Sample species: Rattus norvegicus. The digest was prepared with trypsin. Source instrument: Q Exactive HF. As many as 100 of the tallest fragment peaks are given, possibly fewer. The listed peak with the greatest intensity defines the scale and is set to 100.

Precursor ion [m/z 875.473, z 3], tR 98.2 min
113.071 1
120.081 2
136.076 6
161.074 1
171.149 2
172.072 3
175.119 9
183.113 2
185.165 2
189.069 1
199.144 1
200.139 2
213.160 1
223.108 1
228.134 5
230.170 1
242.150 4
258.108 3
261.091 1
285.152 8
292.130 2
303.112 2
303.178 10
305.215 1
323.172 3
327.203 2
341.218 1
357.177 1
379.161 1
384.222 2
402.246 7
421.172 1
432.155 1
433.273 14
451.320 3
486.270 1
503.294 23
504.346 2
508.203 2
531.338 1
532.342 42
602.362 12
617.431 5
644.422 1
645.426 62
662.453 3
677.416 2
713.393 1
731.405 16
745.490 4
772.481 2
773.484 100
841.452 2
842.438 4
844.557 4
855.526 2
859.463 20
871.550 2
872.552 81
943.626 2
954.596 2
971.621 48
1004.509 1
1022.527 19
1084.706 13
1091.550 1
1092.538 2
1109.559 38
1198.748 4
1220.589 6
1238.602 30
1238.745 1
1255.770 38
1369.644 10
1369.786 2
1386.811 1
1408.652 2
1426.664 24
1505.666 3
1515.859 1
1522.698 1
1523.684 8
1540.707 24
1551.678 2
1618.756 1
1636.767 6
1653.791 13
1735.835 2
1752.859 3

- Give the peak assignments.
  175.119 y1 +R; 303.178 y2 +Q; 402.246 y3 +V; 503.294 y4 +T; 602.362 y5 +V; 731.405 y6 +E; 859.463 y7 +Q; 1022.527 y8 +Y; 1109.559 y9 +S; 1238.602 y10 +E; 1369.644 y11 +M; 1426.664 y12 +G; 1540.707 y13 +N; 1653.791 y14 +L; 1752.859 y15 +V; 433.273 b1 +[TMTpro]-Q; 532.342 b2 +V; 645.426 b3 +I; 773.484 b4 +Q; 872.552 b5 +V; 971.621 b6 +V; 1084.706 b7 +L; 1198.748 b8 +N; 1255.770 b9 +G; 1386.811 b10 +M; 1515.859 b11 +E; 486.270 y4-NH3; 713.393 y6-H2O; 841.452 y7-H2O; 842.438 y7-NH3; 1004.509 y8-H2O; 1091.550 y9-H2O; 1092.538 y9-NH3; 1220.589 y10-H2O; 1408.652 y12-H2O; 1522.698 y13-H2O; 1523.684 y13-NH3; 1636.767 y14-NH3; 1735.835 y15-NH3; 855.526 b5-NH3; 954.596 b6-NH3; 1238.745 b9-NH3; 1369.786 b10-NH3; 504.346 a2; 617.431 a3; 745.490 a4; 844.557 a5; 943.626 a6; 161.074 int(GM-CO); 171.149 int(VV-CO); 172.072 int(NG); 185.165 int(VI-CO); 189.069 int(GM); 199.144 int(VV); 200.139 int(QV-CO); 213.160 int(VI); 228.134 int(QV); 242.150 int(IQ); 258.108 int(QE); 261.091 int(ME); 292.130 int(YQ); 303.112 int(NGM); 327.203 int(QVV); 341.218 int(VIQ); 357.177 int(QEV); 379.161 int(SYQ); 384.222 int(VLNG); 421.172 int(YQE); 432.155 int(NGME); 508.203 int(ESYQ); 136.076 immonium Y; 305.215 intact tag

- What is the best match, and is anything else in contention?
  {"[TMTpro]-QVIQVVLNGMESYQEVTVQR": "99%"}

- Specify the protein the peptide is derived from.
  Zyg-11 related, cell cycle regulator (Zer1, A0ABK0LLN4), residues 544 to 563.

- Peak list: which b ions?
  b1, b2, b3, b4, b5, b6, b7, b8, b9, b10 and b11.

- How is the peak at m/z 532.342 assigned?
  The ion b2 accounts for m/z 532.342: the first 2 residues (QV), charge 1+.